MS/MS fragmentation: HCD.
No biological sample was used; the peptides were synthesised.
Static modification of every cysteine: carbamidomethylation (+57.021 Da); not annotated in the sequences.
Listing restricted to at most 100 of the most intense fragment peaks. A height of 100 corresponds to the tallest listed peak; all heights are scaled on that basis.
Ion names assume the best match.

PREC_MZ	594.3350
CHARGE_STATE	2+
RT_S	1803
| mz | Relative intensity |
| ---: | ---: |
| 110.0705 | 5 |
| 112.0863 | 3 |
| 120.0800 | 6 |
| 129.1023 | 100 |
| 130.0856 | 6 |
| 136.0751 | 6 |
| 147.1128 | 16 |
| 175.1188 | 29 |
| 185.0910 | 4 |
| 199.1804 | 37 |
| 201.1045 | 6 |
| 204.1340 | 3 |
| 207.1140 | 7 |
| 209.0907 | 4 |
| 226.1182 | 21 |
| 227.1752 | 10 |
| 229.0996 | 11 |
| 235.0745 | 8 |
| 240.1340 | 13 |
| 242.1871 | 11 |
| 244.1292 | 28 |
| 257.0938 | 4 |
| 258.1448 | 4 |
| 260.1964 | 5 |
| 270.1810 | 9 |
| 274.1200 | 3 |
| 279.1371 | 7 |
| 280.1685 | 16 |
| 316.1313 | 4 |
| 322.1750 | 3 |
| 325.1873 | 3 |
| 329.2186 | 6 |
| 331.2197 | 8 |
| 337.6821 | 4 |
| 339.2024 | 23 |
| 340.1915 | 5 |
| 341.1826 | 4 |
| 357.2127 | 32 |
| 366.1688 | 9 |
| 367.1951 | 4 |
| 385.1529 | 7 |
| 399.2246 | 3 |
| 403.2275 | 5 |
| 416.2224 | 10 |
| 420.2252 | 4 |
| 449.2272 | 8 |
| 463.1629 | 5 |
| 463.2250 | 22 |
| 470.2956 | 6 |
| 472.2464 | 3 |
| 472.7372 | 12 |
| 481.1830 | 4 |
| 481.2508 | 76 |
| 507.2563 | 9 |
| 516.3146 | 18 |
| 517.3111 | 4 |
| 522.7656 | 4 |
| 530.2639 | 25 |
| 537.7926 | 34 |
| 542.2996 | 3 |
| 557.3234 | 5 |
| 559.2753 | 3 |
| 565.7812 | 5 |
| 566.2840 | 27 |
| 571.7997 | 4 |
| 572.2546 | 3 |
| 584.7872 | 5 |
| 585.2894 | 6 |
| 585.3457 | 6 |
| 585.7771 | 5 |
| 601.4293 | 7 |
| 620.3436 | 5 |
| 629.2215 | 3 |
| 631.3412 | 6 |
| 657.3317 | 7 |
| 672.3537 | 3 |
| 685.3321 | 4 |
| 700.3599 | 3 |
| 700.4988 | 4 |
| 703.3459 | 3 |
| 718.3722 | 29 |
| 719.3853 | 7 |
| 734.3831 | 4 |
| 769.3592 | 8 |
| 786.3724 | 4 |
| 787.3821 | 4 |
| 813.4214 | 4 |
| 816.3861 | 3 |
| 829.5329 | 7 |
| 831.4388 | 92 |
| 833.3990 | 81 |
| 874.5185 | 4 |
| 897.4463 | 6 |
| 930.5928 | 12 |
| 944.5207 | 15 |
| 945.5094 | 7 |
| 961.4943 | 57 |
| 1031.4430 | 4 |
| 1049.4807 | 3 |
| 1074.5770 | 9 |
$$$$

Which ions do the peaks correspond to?
175.1188 y1 | 403.2275 y3 | 516.3146 y4 | 631.3412 y5 | 718.3722 y6 | 833.3990 y7 | 961.4943 y8 | 481.2508 y8++ | 1074.5770 y9 | 537.7926 y9++ | 227.1752 b2 | 470.2956 b4 | 557.3234 b5 | 672.3537 b6 | 700.3599 y6-H2O | 472.2464 y8-H2O++ | 472.7372 y8-NH3++ | 199.1804 a2 | 112.0863 Imm-R-NH3

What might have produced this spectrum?
ILKDSDLLDR (confident)
Looks chimeric with: DKLPNISCIK (2+), giving 147.1128 y1 | 244.1292 b2 | 260.1964 y2 | 357.2127 b3 | 420.2252 y3 | 507.2563 y4 | 620.3436 y5 | 734.3831 y6 | 831.4388 y7 | 944.5207 y8